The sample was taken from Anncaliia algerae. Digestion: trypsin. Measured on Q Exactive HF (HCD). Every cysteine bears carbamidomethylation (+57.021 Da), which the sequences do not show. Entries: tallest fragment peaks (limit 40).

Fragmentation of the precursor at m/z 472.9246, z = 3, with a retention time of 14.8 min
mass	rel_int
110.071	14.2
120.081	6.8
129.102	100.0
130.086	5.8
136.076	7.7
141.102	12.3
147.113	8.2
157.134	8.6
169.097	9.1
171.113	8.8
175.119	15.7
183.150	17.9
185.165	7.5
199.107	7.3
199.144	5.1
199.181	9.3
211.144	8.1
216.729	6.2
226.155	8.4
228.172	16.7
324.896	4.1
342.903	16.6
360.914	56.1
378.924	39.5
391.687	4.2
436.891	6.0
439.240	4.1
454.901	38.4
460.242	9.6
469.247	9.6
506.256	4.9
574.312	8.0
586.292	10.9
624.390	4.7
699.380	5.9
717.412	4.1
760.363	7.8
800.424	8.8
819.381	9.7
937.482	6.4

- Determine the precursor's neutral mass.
  By the relation M = (m/z − 1.00728) × 3, M is 1415.752 Da.

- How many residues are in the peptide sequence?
  A total of 13 residues.

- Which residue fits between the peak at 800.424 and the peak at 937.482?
  It works out to 137.058, which fits histidine (H) (residue mass 137.059).

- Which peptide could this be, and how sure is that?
  1. TPAPIHTINAPER (confidence 99%)

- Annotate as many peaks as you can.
  y(1) = 175.119, y(5) = 586.292, y(6) = 699.380, y(7) = 800.424, y(8) = 937.482, y(8)^2 = 469.247, y(10)^2 = 574.312, y(12)^3 = 439.240, b(2) = 199.107, y(8)-H2O^2 = 460.242, a(2) = 171.113, imm. H = 110.071